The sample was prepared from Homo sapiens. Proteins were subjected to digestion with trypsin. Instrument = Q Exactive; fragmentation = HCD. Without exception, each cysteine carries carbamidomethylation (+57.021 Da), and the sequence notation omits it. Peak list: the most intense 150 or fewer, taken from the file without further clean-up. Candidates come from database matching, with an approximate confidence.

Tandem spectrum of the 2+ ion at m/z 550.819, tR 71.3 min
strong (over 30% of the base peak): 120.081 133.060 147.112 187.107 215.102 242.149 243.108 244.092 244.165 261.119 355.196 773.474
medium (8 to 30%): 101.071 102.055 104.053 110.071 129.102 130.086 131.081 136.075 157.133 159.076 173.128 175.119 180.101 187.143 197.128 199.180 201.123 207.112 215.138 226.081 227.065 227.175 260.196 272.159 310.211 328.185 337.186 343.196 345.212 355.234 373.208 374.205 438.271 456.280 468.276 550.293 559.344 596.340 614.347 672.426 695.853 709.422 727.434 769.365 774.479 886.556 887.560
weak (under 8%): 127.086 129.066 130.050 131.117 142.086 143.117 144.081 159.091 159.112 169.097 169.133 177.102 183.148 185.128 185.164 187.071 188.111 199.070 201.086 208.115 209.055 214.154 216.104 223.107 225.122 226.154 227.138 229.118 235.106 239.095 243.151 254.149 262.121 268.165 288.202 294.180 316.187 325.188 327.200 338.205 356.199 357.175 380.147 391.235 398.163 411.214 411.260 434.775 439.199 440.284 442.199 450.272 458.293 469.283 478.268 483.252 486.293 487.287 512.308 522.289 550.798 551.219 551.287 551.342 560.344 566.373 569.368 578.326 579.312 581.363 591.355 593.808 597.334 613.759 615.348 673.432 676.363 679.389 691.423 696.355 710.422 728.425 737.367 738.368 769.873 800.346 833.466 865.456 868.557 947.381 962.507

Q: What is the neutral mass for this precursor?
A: Taking the proton mass 1.00728 off the m/z and then multiplying by 2 gives 1099.623 Da.

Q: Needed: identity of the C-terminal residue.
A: Asparagine (N).

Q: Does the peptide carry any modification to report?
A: Nope.

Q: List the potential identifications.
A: SALTIQLIQN (99%)

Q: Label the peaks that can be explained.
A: 133.060 y1, 261.119 y2, 374.205 y3, 487.287 y4, 728.425 y6, 159.076 b2, 272.159 b3, 373.208 b4, 486.293 b5, 614.347 b6, 727.434 b7, 243.108 y2-H2O, 244.092 y2-NH3, 357.175 y3-NH3, 254.149 b3-H2O, 355.196 b4-H2O, 468.276 b5-H2O, 596.340 b6-H2O, 709.422 b7-H2O, 131.081 a2, 244.165 a3, 345.212 a4, 325.188 int TIQ-H2O, 343.196 int TIQ, 355.234 int IQL, 456.280 int LTIQ, 101.071 imm(Q), 262.121 y2 M+1, 356.199 b4-H2O M+1, 469.283 b5-H2O M+1, 615.348 b6 M+1, 710.422 b7-H2O M+1

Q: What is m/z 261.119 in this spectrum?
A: m/z 261.119: y2, the last 2 residues (QN), charge 1+.

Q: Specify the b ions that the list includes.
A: b2, b3, b4, b5, b6 and b7.

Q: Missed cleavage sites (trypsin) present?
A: None were missed.